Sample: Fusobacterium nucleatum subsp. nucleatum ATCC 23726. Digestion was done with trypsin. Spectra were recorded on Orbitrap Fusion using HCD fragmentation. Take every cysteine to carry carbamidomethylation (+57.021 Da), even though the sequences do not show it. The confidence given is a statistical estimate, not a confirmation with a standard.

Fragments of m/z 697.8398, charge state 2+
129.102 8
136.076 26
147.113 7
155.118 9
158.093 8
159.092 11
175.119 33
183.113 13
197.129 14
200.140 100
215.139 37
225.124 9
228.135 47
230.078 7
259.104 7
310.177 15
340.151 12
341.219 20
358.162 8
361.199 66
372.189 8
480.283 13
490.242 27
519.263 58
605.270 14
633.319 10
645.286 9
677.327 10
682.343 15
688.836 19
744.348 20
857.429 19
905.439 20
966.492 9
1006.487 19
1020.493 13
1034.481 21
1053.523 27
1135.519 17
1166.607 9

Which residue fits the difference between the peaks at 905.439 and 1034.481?
Observed 129.042, residue mass 129.043, matched to glutamate (E).

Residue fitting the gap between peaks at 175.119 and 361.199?
The separation is 186.080, consistent with tryptophan (W) at residue mass 186.079.

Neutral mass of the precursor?
The neutral mass is 1393.665 Da, from (m/z − 1.00728) × 2.

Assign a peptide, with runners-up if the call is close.
ELDYLRDEWR, very high, 99%

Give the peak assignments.
136.076 (immonium Y); 158.093 (y1-NH3); 159.092 (immonium W); 175.119 (y1); 215.139 (a2); 225.124 (b2-H2O); 340.151 (b3-H2O); 358.162 (b3); 361.199 (y2); 490.242 (y3); 519.263 (y7^2+); 605.270 (y4); 633.319 (y9^2+); 688.836 (p-H2O^2+); 744.348 (y5-NH3); 857.429 (y6-NH3); 905.439 (b7); 1006.487 (a8); 1020.493 (y7-NH3); 1034.481 (b8); 1135.519 (y8-NH3)

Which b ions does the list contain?
b3, b7 and b8.

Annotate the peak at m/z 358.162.
Assignment for m/z 358.162: b3, i.e. the first 3 residues (ELD), charge 1+.